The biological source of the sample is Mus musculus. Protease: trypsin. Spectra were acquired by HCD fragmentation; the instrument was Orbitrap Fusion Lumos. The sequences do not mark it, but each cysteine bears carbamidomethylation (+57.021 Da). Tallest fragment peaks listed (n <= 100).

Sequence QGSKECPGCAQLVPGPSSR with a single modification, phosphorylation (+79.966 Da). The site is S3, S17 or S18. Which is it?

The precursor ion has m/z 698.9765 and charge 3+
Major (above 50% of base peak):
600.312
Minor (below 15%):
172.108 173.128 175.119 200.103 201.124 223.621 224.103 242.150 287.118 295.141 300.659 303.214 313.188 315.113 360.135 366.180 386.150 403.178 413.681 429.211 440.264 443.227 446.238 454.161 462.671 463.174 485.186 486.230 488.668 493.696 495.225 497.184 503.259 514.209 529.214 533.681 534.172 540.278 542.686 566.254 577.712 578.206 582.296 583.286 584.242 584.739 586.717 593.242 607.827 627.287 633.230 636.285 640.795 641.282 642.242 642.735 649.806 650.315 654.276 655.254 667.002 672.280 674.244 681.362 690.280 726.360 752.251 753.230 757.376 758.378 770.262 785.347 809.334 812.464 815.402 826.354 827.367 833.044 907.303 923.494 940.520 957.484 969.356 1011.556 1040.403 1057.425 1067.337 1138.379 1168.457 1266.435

The site that agrees with y6²⁺ at 300.659, y6 at 600.312 and y8 at 812.464 is S3 and not S17. The observation of y6²⁺ at 300.659, y6 at 600.312 and y8 at 812.464 is consistent with S3 and inconsistent with S18. S3 carries the modification: QGS[+79.9663]KECPGCAQLVPGPSSR.

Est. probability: 99%
Peaks accounted for: 175.12 = y1, 446.24 = y4, 223.62 = y4²⁺, 503.26 = y5, 600.31 = y6, 300.66 = y6²⁺, 812.46 = y8, 940.52 = y9, 1011.56 = y10, 770.26 = b6, 462.67 = b8²⁺, 542.69 = b9²⁺, 578.21 = b10²⁺, 642.24 = b11²⁺, 429.21 = y4-NH3, 486.23 = y5-NH3, 582.30 = y6-H2O, 583.29 = y6-NH3, 681.36 = y7-H2O, 923.49 = y9-NH3, 463.17 = b4-H2O, 672.28 = b6-H3PO4, 752.25 = b6-H2O, 753.23 = b6-NH3, 826.35 = b8-H3PO4, 907.30 = b8-NH3, 413.68 = b8-H3PO4²⁺, 454.16 = b8-NH3²⁺, 1067.34 = b9-NH3, 493.70 = b9-H3PO4²⁺, 533.68 = b9-H2O²⁺, 534.17 = b9-NH3²⁺, 1057.43 = b10-H3PO4, 1138.38 = b10-NH3, 529.21 = b10-H3PO4²⁺, 1266.44 = b11-NH3, 593.24 = b11-H3PO4²⁺, 633.23 = b11-H2O²⁺, 172.11 = int(AQ-CO), 200.10 = int(AQ), 242.15 = int(QL), 313.19 = int(AQL), 315.11 = int(CPG), 360.14 = int(CAQ), 386.15 = int(PGCA), 514.21 = int(PGCAQ)